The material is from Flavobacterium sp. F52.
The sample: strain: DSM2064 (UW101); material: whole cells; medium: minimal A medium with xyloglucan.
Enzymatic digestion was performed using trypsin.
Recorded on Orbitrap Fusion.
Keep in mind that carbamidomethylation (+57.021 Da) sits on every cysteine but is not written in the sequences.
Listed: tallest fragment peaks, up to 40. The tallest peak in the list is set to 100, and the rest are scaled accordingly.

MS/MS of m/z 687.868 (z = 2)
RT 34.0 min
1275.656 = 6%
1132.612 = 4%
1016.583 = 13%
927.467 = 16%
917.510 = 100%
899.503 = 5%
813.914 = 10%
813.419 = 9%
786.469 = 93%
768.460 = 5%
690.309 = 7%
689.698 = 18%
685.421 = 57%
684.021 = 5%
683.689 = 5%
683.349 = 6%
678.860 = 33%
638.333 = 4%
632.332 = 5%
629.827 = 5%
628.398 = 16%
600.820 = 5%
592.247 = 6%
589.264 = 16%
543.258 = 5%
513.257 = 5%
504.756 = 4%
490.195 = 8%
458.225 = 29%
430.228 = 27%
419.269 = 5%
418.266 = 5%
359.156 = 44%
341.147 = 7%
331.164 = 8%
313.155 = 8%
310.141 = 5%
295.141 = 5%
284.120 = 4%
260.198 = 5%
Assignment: VGSDVMTGPLSAIK
Estimated confidence: confident
PTMs: none; Chemical formula: C59H103N15O20S; Theoretical neutral mass: 1373.7225 Da; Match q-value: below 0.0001
Identified fragments:
mz,ion
917.510,y9
786.469,y8
685.421,y7
359.156,b4
678.860,prec-H2O++
458.225,b5
430.228,a5
628.398,y6
589.264,b6
1016.583,y10
690.309,b7
341.147,b4-H2O
1275.656,y13
629.827,y13-NH3++
418.266,y4
600.820,y12-H2O++
768.460,y8-H2O
899.503,y9-H2O
260.198,y2
638.333,y13++